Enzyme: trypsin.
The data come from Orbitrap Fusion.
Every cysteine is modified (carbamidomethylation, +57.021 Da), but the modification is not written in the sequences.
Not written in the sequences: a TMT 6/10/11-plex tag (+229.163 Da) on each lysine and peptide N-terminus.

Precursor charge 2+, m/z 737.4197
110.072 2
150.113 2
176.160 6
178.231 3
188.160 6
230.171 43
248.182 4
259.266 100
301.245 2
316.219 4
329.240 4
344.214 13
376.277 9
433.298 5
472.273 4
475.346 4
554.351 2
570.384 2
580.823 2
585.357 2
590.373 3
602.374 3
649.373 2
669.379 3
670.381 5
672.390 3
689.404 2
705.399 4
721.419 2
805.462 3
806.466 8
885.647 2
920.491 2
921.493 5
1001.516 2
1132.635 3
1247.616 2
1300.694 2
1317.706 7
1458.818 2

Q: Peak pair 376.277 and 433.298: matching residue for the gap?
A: Here the gap is 57.021, a match for glycine (G) with its residue mass of 57.021.

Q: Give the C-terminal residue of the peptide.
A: That is lysine (K).

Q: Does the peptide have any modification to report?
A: Modifications to report: none.

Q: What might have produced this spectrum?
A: {"NPLDGVSEGK": "very high, 99%"}

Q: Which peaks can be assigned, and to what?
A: 376.277 y1 | 433.298 y2 | 649.373 y4 | 805.462 y6 | 920.491 y7 | 344.214 b1 | 554.351 b3 | 669.379 b4 | 316.219 a1 | 230.171 tag ion

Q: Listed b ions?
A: b1, b3 and b4.

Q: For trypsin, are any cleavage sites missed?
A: It has none.

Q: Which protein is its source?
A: Aryl-phospho-beta-D-glucosidase BglC (bglC, P42403), residues 309 to 318.

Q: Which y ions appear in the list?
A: y1, y2, y4, y6 and y7.